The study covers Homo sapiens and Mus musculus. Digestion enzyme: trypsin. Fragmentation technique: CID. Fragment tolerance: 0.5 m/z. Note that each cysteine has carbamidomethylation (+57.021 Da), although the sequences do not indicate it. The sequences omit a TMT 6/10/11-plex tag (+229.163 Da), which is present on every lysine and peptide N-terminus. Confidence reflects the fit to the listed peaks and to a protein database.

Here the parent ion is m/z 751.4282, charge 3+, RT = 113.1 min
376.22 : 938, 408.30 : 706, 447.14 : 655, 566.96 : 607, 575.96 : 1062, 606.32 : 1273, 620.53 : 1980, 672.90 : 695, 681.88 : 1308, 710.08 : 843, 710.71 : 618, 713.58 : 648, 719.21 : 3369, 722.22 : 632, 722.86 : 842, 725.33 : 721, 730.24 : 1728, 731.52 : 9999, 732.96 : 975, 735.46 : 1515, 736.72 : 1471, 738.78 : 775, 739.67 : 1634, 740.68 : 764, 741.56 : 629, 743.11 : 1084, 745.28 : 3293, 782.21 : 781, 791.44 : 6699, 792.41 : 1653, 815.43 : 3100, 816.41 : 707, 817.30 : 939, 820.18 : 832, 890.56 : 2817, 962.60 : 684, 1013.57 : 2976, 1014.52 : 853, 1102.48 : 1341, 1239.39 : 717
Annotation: [(376.22, "y1+"), (447.14, "y2+"), (815.43, "y6+"), (408.30, "y6++"), (1013.57, "y8+"), (575.96, "y9++"), (681.88, "y11++"), (731.52, "y12++"), (962.60, "y16++"), (791.44, "b5+"), (890.56, "b6+"), (1102.48, "b8+"), (620.53, "b9++"), (719.21, "b11++"), (566.96, "y9-H2O++"), (672.90, "y11-H2O++"), (722.86, "y12-NH3++ or y12-H2O++"), (745.28, "parent-H2O+++"), (792.41, "b5+ isotope"), (816.41, "y6+ isotope"), (1014.52, "y8+ isotope")]
Assignment: VFSLDVPDHPTPTGLAK (prob. 0.99)
Modifications: only the fixed ones
Molecular formula: C98[13C]8H168N22[15N]2O29
Theoretical neutral mass: 2251.2618 Da
Mass error: +0.4 ppm
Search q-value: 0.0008
Source protein: Protein phosphatase 1 regulatory subunit 29 (Elfn2, Q68FM6)
Position in protein: 645-661
Observed mass: 2251.263 Da
Residues the ladder does not order: F2-D5, P7-D8, P10-T11, P12-L15